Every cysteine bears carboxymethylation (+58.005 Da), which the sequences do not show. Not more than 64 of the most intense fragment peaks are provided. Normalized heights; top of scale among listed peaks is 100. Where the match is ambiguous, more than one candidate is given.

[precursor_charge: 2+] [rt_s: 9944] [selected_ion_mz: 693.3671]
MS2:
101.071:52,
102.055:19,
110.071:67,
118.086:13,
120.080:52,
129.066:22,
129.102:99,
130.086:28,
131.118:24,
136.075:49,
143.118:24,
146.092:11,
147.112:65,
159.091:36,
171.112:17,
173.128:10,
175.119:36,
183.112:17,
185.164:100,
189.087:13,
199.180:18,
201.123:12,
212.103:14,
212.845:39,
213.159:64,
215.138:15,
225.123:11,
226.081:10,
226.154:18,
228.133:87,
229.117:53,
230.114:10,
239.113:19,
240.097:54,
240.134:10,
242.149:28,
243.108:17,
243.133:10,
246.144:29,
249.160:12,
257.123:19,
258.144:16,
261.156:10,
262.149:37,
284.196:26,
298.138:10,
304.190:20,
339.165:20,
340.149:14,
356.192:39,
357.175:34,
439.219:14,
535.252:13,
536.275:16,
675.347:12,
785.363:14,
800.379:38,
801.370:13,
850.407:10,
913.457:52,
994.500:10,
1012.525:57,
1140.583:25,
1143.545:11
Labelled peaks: 118.086 -> y1, 246.144 -> y2, 226.154 -> b2, 800.379 -> b7, 913.457 -> b8, 1012.525 -> b9, 1140.583 -> b10, 228.133 -> y2-H2O, 229.117 -> y2-NH3, 356.192 -> y3-H2O, 357.175 -> y3-NH3, 1143.545 -> y10-NH3, 101.071 -> immonium Q, 102.055 -> immonium E
Call: KPSETQELVQQV (confidence 0.99)
Modifications: none
Calculated monoisotopic mass: 1384.7198 Da
Precursor error: -0.1 ppm
Share of listed intensity explained: 29%
Backbone bonds with an ion: 6 of 11
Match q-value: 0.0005
Neutral mass: 1384.720 Da
Peptide ends: one end was not made by the enzyme
Residues the ladder does not order: K1-P2, S3-E7

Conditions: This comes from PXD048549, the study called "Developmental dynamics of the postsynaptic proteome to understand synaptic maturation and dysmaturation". The study covers Callithrix jacchus and Mus musculus. Sample details: health: normal; time: adult; extract: postsynaptic density fraction. The proteins had been digested by trypsin. Instrument: Q Exactive HF-X, HCD.